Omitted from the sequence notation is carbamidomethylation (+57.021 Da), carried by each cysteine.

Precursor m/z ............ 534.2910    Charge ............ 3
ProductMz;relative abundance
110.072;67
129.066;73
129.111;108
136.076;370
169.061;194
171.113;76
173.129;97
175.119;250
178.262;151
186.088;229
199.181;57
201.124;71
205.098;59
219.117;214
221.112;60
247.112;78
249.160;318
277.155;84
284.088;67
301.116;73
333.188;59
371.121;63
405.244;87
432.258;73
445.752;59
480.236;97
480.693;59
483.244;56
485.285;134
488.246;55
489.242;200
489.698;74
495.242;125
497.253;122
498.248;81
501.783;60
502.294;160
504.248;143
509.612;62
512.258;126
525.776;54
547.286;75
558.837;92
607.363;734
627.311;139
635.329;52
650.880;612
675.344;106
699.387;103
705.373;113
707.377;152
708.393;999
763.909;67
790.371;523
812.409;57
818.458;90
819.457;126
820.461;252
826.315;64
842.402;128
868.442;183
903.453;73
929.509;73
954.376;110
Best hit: GQDSPILVRPHPER
Confidence in the match: secure, 99%
Could also be: none
Modified residues: none
Intensity explained: 40%
Residues the ladder does not order: G1-Q2, V8-R9, P10-E13
Identified fragments:
110.072  imm(H)
169.061  b2-NH3
175.119  y1
186.088  b2
284.088  b3-NH3
301.116  b3
371.121  b4-NH3
445.752  y7²⁺
502.294  y8²⁺
558.837  y9²⁺
607.363  y10²⁺
635.329  y5
650.880  y11²⁺
699.387  y12-H2O²⁺
708.393  y12²⁺
763.909  y13-NH3²⁺

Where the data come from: Origin (species): Rhizobium etli CFN 42. Peptides were produced with trypsin as the protease. MS2 spectra: HCD, acquired on LTQ.